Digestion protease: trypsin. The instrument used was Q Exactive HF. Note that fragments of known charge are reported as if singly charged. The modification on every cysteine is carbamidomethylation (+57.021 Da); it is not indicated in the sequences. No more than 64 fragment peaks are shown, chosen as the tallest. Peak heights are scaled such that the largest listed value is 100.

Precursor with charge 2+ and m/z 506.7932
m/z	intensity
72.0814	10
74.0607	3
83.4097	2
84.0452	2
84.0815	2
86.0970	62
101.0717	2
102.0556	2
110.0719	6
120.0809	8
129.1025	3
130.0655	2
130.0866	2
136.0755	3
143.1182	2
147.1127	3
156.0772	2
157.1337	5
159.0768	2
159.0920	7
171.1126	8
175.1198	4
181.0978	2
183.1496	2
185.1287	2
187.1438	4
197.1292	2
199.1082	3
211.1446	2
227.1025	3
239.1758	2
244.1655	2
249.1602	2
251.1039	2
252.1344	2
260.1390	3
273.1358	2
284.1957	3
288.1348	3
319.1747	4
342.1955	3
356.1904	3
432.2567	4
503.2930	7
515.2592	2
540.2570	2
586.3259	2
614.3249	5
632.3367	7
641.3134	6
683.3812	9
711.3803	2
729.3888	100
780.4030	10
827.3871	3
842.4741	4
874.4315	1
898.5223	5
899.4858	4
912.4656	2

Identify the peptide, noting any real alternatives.
LGLPT(fo)AISGR
Probability correct: 90%

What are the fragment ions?
86.0970 Imm-L/I, 143.1182 a2, 157.1337 internal AI-CO, 171.1126 b2, 175.1198 y1, 183.1496 internal LP-CO, 185.1287 internal AI, 199.1082 internal PT(fo)-CO, 211.1446 internal LP, 227.1025 internal PT(fo), 284.1957 b3, 319.1747 y3, 356.1904 y7-H2O++, 432.2567 y4, 503.2930 y5, 614.3249 y6-H2O, 632.3367 y6, 711.3803 y7-H2O, 729.3888 y7, 842.4741 y8